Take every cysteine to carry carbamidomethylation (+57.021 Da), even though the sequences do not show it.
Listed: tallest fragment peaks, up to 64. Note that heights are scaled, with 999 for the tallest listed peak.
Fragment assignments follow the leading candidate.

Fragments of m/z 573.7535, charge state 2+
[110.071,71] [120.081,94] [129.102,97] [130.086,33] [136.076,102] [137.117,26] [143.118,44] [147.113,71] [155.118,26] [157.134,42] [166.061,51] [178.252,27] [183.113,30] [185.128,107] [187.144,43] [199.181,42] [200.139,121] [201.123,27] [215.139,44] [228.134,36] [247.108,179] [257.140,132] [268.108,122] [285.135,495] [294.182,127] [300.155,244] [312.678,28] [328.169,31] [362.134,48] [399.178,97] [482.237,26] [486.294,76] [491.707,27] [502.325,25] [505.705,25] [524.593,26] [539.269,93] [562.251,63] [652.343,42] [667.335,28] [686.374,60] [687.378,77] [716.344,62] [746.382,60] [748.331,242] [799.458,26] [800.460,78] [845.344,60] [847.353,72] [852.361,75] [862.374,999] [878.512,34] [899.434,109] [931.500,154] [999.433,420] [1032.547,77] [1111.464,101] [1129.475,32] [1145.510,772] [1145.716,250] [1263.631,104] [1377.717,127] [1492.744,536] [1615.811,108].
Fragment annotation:
y1 +R(+10.01): 185.128
y2 +D: 300.155
y4 +FD: 562.251
y5 +W: 748.331
y6 +N: 862.374
y7 +H: 999.433
b2 +FH: 285.135
b3 +N: 399.178
b6 +WFD: 847.353
y6-NH3: 845.344
y7-NH3^2+: 491.707
a2: 257.140
imm(H): 110.071
imm(F): 120.081
Peptide: FHNWFDDR(+10.01)
How sure: confident, 99%
PTMs: a heavy SILAC label on R8
Molecular formula: C47[13C]6H65N11[15N]4O14
Calculated mass: 1145.4918 Da
Precursor error: +0.6 ppm
Intensity explained: 41%
Neutral mass: 1145.492 Da
Residues whose order the peaks leave open: F5-D6

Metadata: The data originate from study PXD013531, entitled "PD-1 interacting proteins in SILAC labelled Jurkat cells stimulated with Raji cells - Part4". The sample is from Homo sapiens. Sample details: strain: Jurkat T cells with heavy-labelled Raji B cells; material: PD-1-OST affinity-purified complexes from cell lysate; extract: Strep-Tactin affinity purification. Proteolysis was carried out with trypsin. Recorded on Orbitrap Fusion Lumos. Fragment peaks have been charge-reduced to 1+ wherever their charge could be determined.